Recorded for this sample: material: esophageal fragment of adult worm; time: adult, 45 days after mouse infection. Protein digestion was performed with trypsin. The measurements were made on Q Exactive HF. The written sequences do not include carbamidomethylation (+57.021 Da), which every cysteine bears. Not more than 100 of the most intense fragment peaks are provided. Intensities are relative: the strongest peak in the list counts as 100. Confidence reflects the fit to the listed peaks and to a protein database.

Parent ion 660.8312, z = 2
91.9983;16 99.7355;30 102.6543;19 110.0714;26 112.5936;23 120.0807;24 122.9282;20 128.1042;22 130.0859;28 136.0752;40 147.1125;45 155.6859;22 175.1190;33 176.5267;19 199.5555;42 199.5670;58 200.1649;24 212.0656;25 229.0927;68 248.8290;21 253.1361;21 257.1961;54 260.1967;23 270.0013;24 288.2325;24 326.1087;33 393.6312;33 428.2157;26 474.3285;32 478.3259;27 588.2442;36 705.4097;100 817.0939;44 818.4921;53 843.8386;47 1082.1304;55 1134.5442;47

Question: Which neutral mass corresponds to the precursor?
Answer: The calculation (m/z − 1.00728) × 2 returns 1319.648 Da.

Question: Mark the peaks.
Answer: {"147.1125": "y1", "260.1967": "y2", "474.3285": "y4", "705.4097": "y7", "818.4921": "y8", "229.0927": "b2", "130.0859": "y1-17", "212.0656": "b2-17", "326.1087": "b3-17"}

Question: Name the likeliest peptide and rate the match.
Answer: NNNCLSGSTIIK (confidence 0.99)

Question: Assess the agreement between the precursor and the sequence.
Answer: -1.9 ppm, based on a calculated m/z of 660.8325.

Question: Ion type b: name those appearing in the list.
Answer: b2.

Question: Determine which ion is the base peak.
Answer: The m/z 705.4097 peak is y7, meaning the last 7 residues (SGSTIIK), charge 1+.

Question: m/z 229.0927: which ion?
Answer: Peak at m/z 229.0927, assigned b2: the first 2 residues (NN), charge 1+.